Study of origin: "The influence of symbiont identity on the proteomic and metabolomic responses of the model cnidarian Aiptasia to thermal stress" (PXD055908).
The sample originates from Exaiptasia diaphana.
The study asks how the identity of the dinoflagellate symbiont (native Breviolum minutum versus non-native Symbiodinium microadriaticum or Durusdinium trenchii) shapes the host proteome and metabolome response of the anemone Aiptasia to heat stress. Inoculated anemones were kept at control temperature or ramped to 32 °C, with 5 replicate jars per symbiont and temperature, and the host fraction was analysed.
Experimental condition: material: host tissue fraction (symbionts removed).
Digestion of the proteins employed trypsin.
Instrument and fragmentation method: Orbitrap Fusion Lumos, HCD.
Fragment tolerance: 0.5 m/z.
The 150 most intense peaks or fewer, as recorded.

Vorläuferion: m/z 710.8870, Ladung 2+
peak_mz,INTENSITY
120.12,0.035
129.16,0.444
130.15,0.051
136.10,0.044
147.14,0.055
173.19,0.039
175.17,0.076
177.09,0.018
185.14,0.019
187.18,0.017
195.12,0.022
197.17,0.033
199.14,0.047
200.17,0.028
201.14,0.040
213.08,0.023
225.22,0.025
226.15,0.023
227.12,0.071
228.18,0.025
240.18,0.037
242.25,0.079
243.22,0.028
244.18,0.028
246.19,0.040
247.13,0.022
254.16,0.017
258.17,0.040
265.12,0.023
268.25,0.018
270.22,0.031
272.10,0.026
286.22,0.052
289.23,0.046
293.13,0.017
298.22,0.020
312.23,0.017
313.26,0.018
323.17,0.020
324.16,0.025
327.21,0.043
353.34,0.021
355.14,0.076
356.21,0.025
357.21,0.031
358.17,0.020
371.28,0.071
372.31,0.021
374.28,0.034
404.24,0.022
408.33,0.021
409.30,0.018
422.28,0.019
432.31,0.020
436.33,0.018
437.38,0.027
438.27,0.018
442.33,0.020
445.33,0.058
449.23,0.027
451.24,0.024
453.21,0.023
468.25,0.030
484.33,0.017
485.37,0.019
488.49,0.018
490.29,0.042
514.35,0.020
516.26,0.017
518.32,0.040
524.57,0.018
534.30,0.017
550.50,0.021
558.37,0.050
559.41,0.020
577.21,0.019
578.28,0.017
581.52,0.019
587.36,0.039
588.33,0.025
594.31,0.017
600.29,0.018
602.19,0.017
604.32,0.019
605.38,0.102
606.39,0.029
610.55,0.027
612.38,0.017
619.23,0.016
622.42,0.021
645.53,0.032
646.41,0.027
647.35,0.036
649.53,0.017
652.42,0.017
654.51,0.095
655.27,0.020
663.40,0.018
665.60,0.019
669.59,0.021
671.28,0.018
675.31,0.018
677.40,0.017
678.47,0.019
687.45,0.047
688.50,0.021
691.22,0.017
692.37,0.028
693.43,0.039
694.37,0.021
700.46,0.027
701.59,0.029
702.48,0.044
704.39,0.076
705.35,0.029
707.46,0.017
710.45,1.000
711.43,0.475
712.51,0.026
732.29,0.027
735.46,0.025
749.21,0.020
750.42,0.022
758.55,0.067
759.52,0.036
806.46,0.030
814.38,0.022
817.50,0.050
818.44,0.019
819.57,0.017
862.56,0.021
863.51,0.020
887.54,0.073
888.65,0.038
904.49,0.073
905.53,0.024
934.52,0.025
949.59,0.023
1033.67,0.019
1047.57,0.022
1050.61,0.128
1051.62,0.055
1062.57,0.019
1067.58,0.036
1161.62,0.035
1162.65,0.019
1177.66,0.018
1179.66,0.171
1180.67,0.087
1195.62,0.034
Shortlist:
1) IKEYEAELAQVK - almost certain, 99%
Molecular formula: C64H105N15O21
Calculated monoisotopic mass: 1419.7609 Da
Precursor error: -1.1 ppm
Share of listed intensity explained: 28%
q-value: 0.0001
From protein: ATP synthase subunit d, mitochondrial (A0A913XA91)
Protein's organism: Exaiptasia diaphana
Observed mass: 1419.759 Da
Order not fixed by the main ion series: none
Identified fragments:
129.16 → y1-H2O+
136.10 → Y immonium
147.14 → y1+
225.22 → b2-NH3+
242.25 → b2+
246.19 → y2+
353.34 → b3-H2O+
371.28 → b3+
372.31 → b3+ M+1
374.28 → y3+
445.33 → y4+
534.30 → b4+
558.37 → y5+
559.41 → y5+ M+1
654.51 → y11++
663.40 → b5+
687.45 → y6+
688.50 → y6+ M+1
758.55 → y7+
759.52 → y7+ M+1
887.54 → y8+
888.65 → y8+ M+1
1047.57 → b9+
1050.61 → y9+
1051.62 → y9+ M+1
1161.62 → y10-H2O+
1179.66 → y10+
1180.67 → y10+ M+1